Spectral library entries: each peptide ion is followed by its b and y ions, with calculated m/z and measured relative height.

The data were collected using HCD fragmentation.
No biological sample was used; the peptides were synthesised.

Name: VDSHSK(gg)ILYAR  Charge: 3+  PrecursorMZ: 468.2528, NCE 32
175.119 , 250 <y1> | 215.103 , 140 <b2> | 246.156 , 160 <y2> | 409.219 , 859 <y3> | 439.194 , 50 <b4> | 482.782 , 40 <y7++> | 522.303 , 999 <y4> | 526.226 , 50 <b5>
551.312 , 440 <y8++> | 594.828 , 410 <y9++> | 635.388 , 420 <y5> | 652.341 , 879 <y10++> | 768.363 , 100 <b6> | 877.525 , 240 <y6> | 881.448 , 70 <b7> | 964.557 , 629 <y7>

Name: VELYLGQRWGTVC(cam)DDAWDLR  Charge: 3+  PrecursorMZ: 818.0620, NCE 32
175.119 , 120 <y1> | 229.118 , 999 <b2> | 288.203 , 829 <y2> | 342.202 , 370 <b3> | 388.190 , 40 <y6++> | 403.230 , 50 <y3> | 505.266 , 70 <b4> | 589.309 , 70 <y4>
618.350 , 40 <b5> | 660.346 , 280 <y5> | 775.373 , 250 <y6> | 825.378 , 70 <y13++> | 889.407 , 70 <y14++> | 890.400 , 160 <y7> | 917.918 , 839 <y15++> | 959.531 , 40 <b8>
974.460 , 639 <y16++> | 1050.431 , 230 <y8> | 1055.992 , 539 <y17++> | 1112.534 , 529 <y18++> | 1149.499 , 50 <y9> | 1177.055 , 100 <y19++> | 1202.632 , 20 <b10> | 1250.547 , 40 <y10>
1303.679 , 30 <b11> | 1307.568 , 50 <y11> | 1493.648 , 40 <y12>

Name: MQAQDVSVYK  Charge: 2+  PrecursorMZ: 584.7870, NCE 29
147.113 , 150 <y1> | 260.106 , 490 <b2> | 310.176 , 150 <y2> | 331.143 , 110 <b3> | 409.245 , 50 <y3> | 496.277 , 170 <y4> | 519.267 , 40 <y9++> | 595.345 , 110 <y5>
710.372 , 180 <y6> | 838.430 , 170 <y7> | 909.468 , 999 <y8> | 1037.526 , 90 <y9>

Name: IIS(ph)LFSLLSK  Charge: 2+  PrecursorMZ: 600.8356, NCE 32
147.113 , 140 <y1> | 227.175 , 450 <b2> | 234.145 , 430 <y2> | 347.229 , 380 <y3> | 394.174 , 120 <b3> | 460.313 , 180 <y4> | 547.345 , 589 <y5> | 694.413 , 849 <y6>
807.497 , 370 <y7> | 974.496 , 999 <y8> | 1087.580 , 70 <y9>

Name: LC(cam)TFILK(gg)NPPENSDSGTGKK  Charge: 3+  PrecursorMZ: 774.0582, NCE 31
147.113 , 50 <y1> | 274.122 , 260 <b2> | 332.229 , 20 <y3> | 375.170 , 100 <b3> | 522.238 , 140 <b4> | 560.267 , 100 <y11++> | 577.330 , 100 <y6> | 608.794 , 999 <y12++>
635.322 , 80 <b5> | 665.815 , 60 <y13++> | 692.357 , 40 <y7> | 748.406 , 40 <b6> | 779.389 , 90 <y8> | 786.884 , 120 <y14++> | 843.426 , 160 <y15++> | 893.432 , 110 <y9>
899.968 , 90 <y16++> | 973.503 , 90 <y17++> | 990.544 , 50 <b7> | 1022.475 , 50 <y10> | 1023.483 , 40 <b18++> | 1024.026 , 230 <y18++> | 1104.042 , 30 <y19++> | 1119.528 , 280 <y11>
1216.580 , 599 <y12> | 1330.623 , 150 <y13>

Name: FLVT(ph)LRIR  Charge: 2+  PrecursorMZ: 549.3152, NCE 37
175.119 , 729 <y1> | 261.160 , 999 <b2> | 279.198 , 350 <y4++> | 288.203 , 230 <y2> | 419.239 , 110 <y6++> | 444.304 , 130 <y3> | 557.388 , 220 <y4>

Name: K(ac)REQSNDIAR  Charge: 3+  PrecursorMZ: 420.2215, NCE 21
175.119 , 150 <y1> | 228.632 , 30 <b3++> | 246.156 , 809 <y2> | 292.661 , 440 <b4++> | 294.659 , 50 <y5++> | 327.214 , 60 <b2> | 336.177 , 360 <b5++> | 338.175 , 60 <y6++>
359.240 , 669 <y3> | 393.199 , 290 <b6++> | 450.712 , 330 <b7++> | 456.257 , 210 <b3> | 474.267 , 999 <y4> | 544.776 , 40 <y9++> | 584.315 , 360 <b4> | 588.310 , 579 <y5>
671.347 , 260 <b5> | 675.342 , 330 <y6> | 785.390 , 30 <b6> | 900.417 , 50 <b7>

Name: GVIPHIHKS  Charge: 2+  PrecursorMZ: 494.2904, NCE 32
106.050 , 20 <y1> | 157.097 , 160 <b2> | 234.145 , 110 <y2> | 270.181 , 70 <b3> | 311.177 , 100 <y5++> | 359.703 , 559 <y6++> | 371.204 , 210 <y3> | 416.245 , 120 <y7++>
441.769 , 20 <b8++> | 484.288 , 120 <y4> | 504.293 , 20 <b5> | 617.377 , 20 <b6> | 621.347 , 110 <y5> | 718.399 , 999 <y6> | 754.436 , 40 <b7> | 831.484 , 90 <y7>

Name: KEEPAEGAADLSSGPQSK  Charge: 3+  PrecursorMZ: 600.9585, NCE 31
147.113 , 120 <y1> | 230.132 , 20 <y4++> | 234.145 , 120 <y2> | 258.145 , 30 <b2> | 302.158 , 20 <y6++> | 342.664 , 50 <b6++> | 345.674 , 20 <y7++> | 371.174 , 100 <b7++>
387.187 , 160 <b3> | 406.693 , 80 <b8++> | 442.211 , 80 <b9++> | 459.256 , 220 <y4> | 484.240 , 20 <b4> | 499.725 , 80 <b10++> | 516.278 , 390 <y5> | 555.277 , 130 <b5>
556.267 , 60 <b11++> | 599.783 , 30 <b12++> | 603.310 , 599 <y6> | 684.320 , 160 <b6> | 690.342 , 999 <y7> | 741.341 , 370 <b7> | 803.426 , 200 <y8> | 812.378 , 370 <b8>
883.416 , 130 <b9> | 918.453 , 290 <y9> | 989.490 , 110 <y10> | 998.443 , 649 <b10> | 1111.527 , 70 <b11>